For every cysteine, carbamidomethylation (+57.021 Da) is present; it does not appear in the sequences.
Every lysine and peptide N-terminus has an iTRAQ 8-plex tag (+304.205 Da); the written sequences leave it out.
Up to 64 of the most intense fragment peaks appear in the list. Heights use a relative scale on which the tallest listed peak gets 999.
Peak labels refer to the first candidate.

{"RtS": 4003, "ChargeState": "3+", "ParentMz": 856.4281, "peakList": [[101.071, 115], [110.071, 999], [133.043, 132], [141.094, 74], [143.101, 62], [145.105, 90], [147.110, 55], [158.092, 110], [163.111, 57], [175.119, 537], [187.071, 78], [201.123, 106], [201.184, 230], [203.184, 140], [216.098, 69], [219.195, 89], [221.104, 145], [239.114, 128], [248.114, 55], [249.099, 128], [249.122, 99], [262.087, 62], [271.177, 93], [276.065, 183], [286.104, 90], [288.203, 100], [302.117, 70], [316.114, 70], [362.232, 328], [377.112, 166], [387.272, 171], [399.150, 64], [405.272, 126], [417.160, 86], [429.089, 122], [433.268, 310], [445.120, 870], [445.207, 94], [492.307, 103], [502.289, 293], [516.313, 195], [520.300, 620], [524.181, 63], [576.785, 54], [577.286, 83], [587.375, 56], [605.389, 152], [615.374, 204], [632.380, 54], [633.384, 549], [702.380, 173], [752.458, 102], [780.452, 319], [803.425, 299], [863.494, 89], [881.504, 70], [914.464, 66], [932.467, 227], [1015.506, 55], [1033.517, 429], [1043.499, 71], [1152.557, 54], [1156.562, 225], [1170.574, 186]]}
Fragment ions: {"101.07": "Q immonium", "110.07": "H immonium", "133.04": "C(cam) immonium", "158.09": "y1-NH3", "175.12": "y1", "187.07": "GE internal", "201.12": "SL internal", "221.10": "HT-H2O internal", "239.11": "HT internal", "249.12": "FT internal", "262.09": "TC internal", "271.18": "y2-NH3", "276.07": "CD internal", "288.20": "y2", "316.11": "GEE internal", "362.23": "b1", "377.11": "TCD internal", "387.27": "y3", "405.27": "a2", "417.16": "ETGE internal", "433.27": "b2", "492.31": "a3", "502.29": "b3-H2O", "516.31": "y4", "520.30": "b3", "524.18": "FTCD internal", "576.79": "y10-H2O 2+", "605.39": "a4", "615.37": "b4-H2O", "633.38": "b4", "702.38": "y6", "752.46": "a5", "780.45": "b5", "803.43": "y7", "863.49": "b6-H2O", "881.50": "b6", "914.46": "y8-H2O", "932.47": "y8", "1015.51": "y9-H2O", "1033.52": "y9", "1152.56": "y10-H2O", "1156.56": "b8", "1170.57": "y10"}
What it could be:
* GASLFTCDLQHTETGEEVLR (firm, 99%)
Mods: only the fixed ones
Precursor mass error: -0.6 ppm
Intensity explained: 77%
Cleavages seen: 16 of 19
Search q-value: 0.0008
Protein: VPS39 subunit of HOPS complex (Vps39, A0A0G2KA50)
Residues: 114-133
Observed mass: 2566.262 Da
Stretches of unproven order: C7-D8, L9-Q10, G15-E16

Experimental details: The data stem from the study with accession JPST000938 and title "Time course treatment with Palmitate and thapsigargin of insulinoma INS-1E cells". The sample analysed here came from Rattus rattus. The sample: material: INS-1E insulinoma cells; strain: INS-1E. Protein digestion was performed with trypsin. Recorded with HCD fragmentation (instrument: LTQ Orbitrap Velos).